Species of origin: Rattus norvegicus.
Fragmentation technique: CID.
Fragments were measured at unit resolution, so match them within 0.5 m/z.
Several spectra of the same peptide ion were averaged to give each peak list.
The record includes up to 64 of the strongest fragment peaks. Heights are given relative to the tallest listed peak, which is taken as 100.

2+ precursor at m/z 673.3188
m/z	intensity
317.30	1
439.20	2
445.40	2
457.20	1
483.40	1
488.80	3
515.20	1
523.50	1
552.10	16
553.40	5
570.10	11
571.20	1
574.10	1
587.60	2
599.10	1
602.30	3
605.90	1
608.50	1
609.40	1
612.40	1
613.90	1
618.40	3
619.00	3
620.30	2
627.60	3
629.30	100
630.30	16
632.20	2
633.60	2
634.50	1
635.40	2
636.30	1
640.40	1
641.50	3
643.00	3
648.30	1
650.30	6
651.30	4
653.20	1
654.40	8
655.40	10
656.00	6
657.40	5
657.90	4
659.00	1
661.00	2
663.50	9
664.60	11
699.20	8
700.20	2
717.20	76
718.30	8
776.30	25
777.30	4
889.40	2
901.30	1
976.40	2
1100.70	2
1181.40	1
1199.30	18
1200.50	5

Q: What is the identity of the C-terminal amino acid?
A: That is lysine (K).

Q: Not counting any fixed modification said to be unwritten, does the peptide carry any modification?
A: Modified: yes (cyclisation to pyroglutamate on Q1 and oxidation on M6).

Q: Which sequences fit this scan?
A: Q(pyro)EESLM(ox)PSQAVK (0.99)

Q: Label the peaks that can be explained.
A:
629.30 → y6
717.20 → b6
776.30 → y7
1199.30 → b11
552.10 → b5-H2O
630.30 → y6+i
570.10 → b5
699.20 → b6-H2O
718.30 → b6+i
553.40 → y10^2
1200.50 → b11+i
777.30 → y7+i
488.80 → y9^2
571.20 → b5+i

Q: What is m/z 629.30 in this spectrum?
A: That peak, m/z 629.30, is y6: the last 6 residues (PSQAVK), charge 1+.

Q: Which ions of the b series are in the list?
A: b5, b6 and b11.